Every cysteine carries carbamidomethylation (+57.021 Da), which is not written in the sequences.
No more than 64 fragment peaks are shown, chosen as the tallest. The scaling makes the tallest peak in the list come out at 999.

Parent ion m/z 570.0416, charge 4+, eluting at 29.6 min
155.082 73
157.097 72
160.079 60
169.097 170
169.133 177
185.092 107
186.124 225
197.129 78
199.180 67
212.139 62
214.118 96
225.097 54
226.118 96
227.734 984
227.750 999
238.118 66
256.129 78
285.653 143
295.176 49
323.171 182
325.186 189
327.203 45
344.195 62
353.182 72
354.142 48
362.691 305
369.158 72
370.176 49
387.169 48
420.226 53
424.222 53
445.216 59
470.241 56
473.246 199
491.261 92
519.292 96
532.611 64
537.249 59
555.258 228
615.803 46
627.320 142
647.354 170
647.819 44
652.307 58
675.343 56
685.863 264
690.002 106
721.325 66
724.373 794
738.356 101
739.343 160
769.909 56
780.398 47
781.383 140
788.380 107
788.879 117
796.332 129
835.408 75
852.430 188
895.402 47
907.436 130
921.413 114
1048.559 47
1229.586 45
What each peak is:
473.25,y5
285.65,y6^2
627.32,y7
724.37,y8
362.69,y8^2
852.43,y9
1048.56,y11
685.86,y14^2
769.91,y16^2
169.10,b2
424.22,b5
555.26,b6
652.31,b7
739.34,b8
907.44,b10
1229.59,b13
835.41,y9-NH3
537.25,b6-H2O
721.33,b8-H2O
238.12,PAS-H2O internal
256.13,PAS internal
323.17,PPQ internal
325.19,QPV internal
353.18,PSPA internal
387.17,PASM internal
420.23,PPQP internal
491.26,PAPPQ internal
519.29,PPQPV internal
647.35,PPQPVQ internal
Plausible peptides:
1. PAPASMPSPAPPQPVQPGPPGGSR (very strong)
Precursor error: +0.0 ppm | Matched intensity: 47% | Bond coverage: 12 of 23 | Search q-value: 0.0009 | Neutral mass: 2276.137 Da

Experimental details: The protease used was trypsin. Fragmentation method: HCD.